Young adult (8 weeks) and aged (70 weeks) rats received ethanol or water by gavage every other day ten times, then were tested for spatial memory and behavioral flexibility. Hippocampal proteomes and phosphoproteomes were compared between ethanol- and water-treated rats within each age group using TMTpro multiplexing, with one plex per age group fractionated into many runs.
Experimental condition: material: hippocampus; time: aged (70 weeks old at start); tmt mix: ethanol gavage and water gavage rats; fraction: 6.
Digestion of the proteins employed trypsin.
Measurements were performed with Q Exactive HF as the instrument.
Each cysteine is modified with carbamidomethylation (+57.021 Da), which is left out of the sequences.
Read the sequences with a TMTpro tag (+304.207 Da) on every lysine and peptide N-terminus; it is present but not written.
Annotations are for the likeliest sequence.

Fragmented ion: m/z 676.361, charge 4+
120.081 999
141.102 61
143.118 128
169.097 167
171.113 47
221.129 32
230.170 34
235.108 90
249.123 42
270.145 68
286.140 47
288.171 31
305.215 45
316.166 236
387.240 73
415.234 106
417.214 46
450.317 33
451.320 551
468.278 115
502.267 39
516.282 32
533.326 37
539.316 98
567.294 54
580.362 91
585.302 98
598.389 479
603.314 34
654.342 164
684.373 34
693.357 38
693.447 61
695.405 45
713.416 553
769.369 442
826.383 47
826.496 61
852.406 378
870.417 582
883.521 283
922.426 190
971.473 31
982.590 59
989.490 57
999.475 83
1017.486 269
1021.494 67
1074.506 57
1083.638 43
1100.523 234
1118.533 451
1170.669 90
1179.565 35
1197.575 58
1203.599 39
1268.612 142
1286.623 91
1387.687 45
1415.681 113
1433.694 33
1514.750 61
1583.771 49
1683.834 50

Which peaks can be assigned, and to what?
120.081 = immonium F, 141.102 = internal-PA-CO, 143.118 = internal-GI-CO, 169.097 = internal-PA, 171.113 = internal-GI, 221.129 = internal-TF-CO, 249.123 = internal-TF, 270.145 = internal-TPA, 286.140 = internal-GID, 305.215 = intact tag, 316.166 = internal-PAF, 415.234 = internal-PAFV, 417.214 = internal-FTPA, 451.320 = y1, 468.278 = b1, 502.267 = internal-PAFVS, 539.316 = b2, 598.389 = y2, 603.314 = internal-PAFVST, 654.342 = b3, 695.405 = y3-H2O, 713.416 = y3, 769.369 = b4, 826.496 = y4, 852.406 = b5-H2O, 870.417 = b5, 883.521 = y5, 982.590 = y6, 989.490 = a6, 999.475 = b6-H2O, 1017.486 = b6, 1083.638 = y7, 1100.523 = b7-H2O, 1118.533 = b7, 1170.669 = y8, 1197.575 = b8-H2O, 1268.612 = b9-H2O, 1286.623 = b9, 1415.681 = b10-H2O, 1433.694 = b10, 1514.750 = b11-H2O

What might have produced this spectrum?
YADDTFTPAFVSTVGIDFK [0.99]
Apparently also in the isolation window: DICNDVLSLLEK/3 at m/z 676.38, with 533.326 = b2, 580.362 = y2, 693.357 = b3, 693.447 = y3, 922.426 = b5, 1021.494 = b6